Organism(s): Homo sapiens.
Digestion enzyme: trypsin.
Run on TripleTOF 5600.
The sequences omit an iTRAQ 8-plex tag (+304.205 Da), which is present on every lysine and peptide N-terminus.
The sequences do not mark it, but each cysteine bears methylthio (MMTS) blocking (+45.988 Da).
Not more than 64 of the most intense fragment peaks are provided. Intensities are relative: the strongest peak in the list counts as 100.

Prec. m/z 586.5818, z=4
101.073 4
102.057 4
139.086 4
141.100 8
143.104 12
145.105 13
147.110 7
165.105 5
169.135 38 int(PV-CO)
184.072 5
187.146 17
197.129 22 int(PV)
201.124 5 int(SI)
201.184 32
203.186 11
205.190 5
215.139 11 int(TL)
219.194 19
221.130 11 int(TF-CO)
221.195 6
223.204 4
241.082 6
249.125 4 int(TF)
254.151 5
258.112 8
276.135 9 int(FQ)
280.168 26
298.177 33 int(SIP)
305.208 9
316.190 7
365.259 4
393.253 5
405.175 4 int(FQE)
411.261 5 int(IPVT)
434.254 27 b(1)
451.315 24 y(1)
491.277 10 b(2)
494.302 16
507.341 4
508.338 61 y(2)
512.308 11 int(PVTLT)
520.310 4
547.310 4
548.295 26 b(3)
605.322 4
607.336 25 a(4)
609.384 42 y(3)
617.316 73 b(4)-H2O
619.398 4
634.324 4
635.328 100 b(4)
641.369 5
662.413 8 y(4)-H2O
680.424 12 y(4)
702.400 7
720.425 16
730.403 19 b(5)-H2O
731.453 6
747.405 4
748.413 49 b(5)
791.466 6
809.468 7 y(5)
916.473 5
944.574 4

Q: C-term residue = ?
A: K (lysine).

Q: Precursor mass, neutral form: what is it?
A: Applying (m/z − 1.00728) × 4 yields 2342.298 Da.

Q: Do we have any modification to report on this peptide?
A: No.

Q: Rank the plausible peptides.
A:
#1 EGGSIPVTLTFQEATGK (confident)

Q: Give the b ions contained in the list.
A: b1, b2, b3, b4 and b5.

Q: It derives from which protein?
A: Cytosolic non-specific dipeptidase (CNDP2, Q96KP4), residues 414 to 430.

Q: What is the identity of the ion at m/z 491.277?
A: Ion: b(2). m/z: 491.277. Corresponds to the first 2 residues (EG), charge 1+.